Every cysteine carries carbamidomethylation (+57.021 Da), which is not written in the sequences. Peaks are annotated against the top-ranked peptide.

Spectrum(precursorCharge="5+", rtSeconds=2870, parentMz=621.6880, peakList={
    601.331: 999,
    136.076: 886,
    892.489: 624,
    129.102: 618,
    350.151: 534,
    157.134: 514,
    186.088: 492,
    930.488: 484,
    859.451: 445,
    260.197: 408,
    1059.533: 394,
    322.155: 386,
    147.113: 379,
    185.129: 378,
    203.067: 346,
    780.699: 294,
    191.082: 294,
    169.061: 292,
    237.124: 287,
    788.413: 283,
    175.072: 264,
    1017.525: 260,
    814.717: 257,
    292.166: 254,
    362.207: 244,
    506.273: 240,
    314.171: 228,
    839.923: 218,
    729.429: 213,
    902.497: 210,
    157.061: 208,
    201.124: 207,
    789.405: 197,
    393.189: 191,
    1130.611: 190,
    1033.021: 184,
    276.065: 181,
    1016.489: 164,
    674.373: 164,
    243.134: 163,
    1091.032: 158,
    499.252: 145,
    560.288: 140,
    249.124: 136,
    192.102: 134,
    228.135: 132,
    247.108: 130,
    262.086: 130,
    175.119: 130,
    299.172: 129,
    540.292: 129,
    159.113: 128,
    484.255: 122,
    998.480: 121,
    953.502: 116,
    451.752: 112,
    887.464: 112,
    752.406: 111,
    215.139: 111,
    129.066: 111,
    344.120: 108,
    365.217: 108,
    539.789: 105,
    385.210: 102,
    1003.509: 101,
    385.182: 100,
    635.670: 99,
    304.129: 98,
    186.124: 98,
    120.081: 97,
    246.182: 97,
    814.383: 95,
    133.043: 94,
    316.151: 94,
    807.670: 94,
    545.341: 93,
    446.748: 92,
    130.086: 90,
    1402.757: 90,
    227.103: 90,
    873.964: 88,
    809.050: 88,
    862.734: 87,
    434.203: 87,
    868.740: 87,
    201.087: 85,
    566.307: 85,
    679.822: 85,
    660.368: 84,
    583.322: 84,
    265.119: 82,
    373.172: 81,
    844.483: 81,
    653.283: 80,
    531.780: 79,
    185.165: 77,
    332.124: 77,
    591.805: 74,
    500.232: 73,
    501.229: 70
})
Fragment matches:
129.102 → y1-H2O+
130.086 → y1-NH3+
133.043 → imm. C(cam)
136.076 → imm. Y
147.113 → y1+
175.072 → a2+
203.067 → b2+
260.197 → y2+
299.172 → int IGQ
316.151 → b3+
373.172 → b4+
451.752 → y7++
501.229 → b5+
545.341 → y4+
635.670 → y17+++
660.368 → y5+
752.406 → y13++
780.699 → y20+++
789.405 → y6+
814.383 → y21+++
814.717 → y21+++ M+1
868.740 → y22+++
873.964 → y15++
902.497 → y7+
1017.525 → y8+
1033.021 → y18++
1130.611 → y9+
1402.757 → y12+
Best match: SDIGQYTCDCGTDKTSGKLDIEDREIK (prob. 99%)
Calculated mass: 3103.4074 Da
Explained intensity: 30%
Protein: Titin (TTN, Q8WZ42)
Location: 13009-13035
Species: Homo sapiens
Measured neutral mass: 3103.404 Da
Stretches of unproven order: S1-D2, C8-D9, G11-T12, D13-K14, S16-K18, R24-E25

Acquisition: Taxon: Homo sapiens. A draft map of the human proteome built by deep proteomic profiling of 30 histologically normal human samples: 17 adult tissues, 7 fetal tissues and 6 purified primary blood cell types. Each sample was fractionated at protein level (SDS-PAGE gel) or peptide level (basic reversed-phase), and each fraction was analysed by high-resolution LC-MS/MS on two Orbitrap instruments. Sample conditions: clinical group: histologically normal; time: fetal; material: heart; extract: basic reversed-phase peptide fractionation; method: basic reversed-phase fractionation, LTQ Orbitrap Elite; fraction: 07. Enzyme used for proteolysis: trypsin. Fragmented using HCD.